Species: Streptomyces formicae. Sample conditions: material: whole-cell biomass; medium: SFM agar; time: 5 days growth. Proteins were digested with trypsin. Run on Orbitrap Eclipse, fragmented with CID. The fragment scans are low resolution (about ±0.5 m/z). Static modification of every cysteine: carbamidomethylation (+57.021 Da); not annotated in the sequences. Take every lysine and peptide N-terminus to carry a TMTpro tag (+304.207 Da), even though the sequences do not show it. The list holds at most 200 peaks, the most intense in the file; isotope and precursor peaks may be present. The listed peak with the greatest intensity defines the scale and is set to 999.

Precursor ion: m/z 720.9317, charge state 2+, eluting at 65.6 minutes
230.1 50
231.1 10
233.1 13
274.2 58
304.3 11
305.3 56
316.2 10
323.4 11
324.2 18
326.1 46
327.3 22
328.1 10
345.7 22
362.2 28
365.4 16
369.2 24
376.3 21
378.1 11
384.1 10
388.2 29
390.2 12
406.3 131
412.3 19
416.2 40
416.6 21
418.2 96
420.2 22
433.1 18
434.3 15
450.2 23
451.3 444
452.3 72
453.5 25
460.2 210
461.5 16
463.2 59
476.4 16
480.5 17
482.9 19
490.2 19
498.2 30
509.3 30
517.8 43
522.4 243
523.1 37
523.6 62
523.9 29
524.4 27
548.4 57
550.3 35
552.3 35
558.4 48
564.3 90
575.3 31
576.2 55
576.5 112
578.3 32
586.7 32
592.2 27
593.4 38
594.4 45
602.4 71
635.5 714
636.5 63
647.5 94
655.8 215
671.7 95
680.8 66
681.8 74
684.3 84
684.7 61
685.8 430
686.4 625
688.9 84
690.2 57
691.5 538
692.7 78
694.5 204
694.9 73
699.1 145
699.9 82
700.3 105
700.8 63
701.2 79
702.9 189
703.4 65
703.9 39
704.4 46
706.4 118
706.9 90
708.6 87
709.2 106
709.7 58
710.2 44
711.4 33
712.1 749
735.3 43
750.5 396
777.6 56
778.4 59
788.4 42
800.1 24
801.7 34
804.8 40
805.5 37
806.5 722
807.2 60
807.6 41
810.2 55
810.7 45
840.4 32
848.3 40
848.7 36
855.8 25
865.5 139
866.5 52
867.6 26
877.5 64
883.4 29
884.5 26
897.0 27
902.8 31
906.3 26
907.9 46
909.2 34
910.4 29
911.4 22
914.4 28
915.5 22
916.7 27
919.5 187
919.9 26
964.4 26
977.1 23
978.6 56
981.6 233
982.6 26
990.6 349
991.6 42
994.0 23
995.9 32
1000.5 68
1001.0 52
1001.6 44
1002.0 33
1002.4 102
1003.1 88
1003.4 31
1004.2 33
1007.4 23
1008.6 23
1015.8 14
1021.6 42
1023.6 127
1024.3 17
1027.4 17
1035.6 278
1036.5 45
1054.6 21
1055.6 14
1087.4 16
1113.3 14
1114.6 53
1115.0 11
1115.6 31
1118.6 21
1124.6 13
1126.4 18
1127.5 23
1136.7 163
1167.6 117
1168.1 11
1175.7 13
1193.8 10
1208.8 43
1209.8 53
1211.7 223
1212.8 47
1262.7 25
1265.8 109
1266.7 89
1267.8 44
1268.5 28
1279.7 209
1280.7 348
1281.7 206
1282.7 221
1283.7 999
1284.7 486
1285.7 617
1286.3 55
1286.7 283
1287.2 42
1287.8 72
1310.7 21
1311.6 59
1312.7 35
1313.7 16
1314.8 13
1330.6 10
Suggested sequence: TGLDDLAK
Probability correct: 0.99
PTMs: only the fixed ones | Formula: C51[13C]14H111N11[15N]4O20 | Theoretical neutral mass: 1439.8481 Da | Mass error: +0.5 ppm | Bond coverage: 7 of 7 | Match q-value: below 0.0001 | Taxon: Streptomyces formicae | Residues the ladder does not order: none
Peak annotations: 451.3 y1+, 522.4 y2+, 635.5 y3+, 750.5 y4+, 865.5 y5+, 978.6 y6+, 1035.6 y7+, 406.3 b1+, 463.2 b2+, 576.5 b3+, 691.5 b4+, 806.5 b5+, 919.5 b6+, 990.6 b7+, 558.4 b3-H2O+, 788.4 b5-H2O+, 548.4 a3+, 712.1 precursor-H2O++, 452.3 y1+ iso1, 636.5 y3+ iso1, 866.5 y5+ iso1, 991.6 b7+ iso1, 1036.5 y7+ iso1